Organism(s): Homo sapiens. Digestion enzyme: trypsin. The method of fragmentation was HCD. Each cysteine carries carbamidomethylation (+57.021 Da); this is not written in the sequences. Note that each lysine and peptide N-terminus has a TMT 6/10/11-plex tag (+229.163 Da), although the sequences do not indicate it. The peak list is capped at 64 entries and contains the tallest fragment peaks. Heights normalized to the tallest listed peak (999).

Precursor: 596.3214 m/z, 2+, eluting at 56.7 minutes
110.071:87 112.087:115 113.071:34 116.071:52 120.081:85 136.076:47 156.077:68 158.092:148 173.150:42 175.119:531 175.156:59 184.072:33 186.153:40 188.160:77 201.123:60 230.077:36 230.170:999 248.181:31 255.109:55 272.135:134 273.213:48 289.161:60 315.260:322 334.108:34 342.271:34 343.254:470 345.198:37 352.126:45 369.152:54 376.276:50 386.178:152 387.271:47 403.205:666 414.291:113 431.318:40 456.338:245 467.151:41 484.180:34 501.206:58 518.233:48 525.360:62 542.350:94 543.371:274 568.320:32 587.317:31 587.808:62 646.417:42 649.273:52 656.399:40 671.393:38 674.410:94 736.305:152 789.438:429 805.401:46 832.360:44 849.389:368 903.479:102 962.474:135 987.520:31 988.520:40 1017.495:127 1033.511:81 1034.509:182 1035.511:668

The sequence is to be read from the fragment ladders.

With m/z 596.3214 and charge 2+, the precursor has a neutral mass of 1190.628 Da.

The y series goes from the C-terminus, and its starting value is water plus a proton (19.018):
y1 175.119: +156.101 = R
y2 289.161: +114.042 = N
y3 403.205: +114.044 = N
y4 518.233: +115.028 = D
y5 649.273: +131.040 = M
y6 736.305: +87.032 = S
y7 849.389: +113.084 = L/I
Intact peptide (MH+) less the final y ion: 342.25 = L/I with the terminal +229.16

b series, read from the N-terminus, beginning at a proton (1.007):
b1 343.254: +342.247 = L/I with the terminal +229.16
b2 456.338: +113.084 = L/I
b3 543.371: +87.033 = S
b4 674.410: +131.039 = M
b5 789.438: +115.028 = D
b6 903.479: +114.041 = N
MH+ minus water minus the last b ion: 270.15 = maybe N + R; order not shown

Calculated mass 1190.628 Da; matched peptide ILSMDNNR. The steps do not tell L from I, so the letters chosen there are not shown by the ladders.

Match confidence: 0.99
Interpreted peaks:
112.087 → immonium R-17
158.092 → y1-17
175.119 → y1
201.123 → int LS
230.077 → int DN
230.170 → whole tag
272.135 → y2-17
289.161 → y2
315.260 → a1
334.108 → int SMD
343.254 → b1
386.178 → y3-17
403.205 → y3
456.338 → b2
501.206 → y4-17
518.233 → y4
525.360 → b3-18
543.371 → b3
587.317 → p-18^2
587.808 → p-17^2
646.417 → a4
649.273 → y5
656.399 → b4-18
674.410 → b4
736.305 → y6
789.438 → b5
832.360 → y7-17
849.389 → y7
903.479 → b6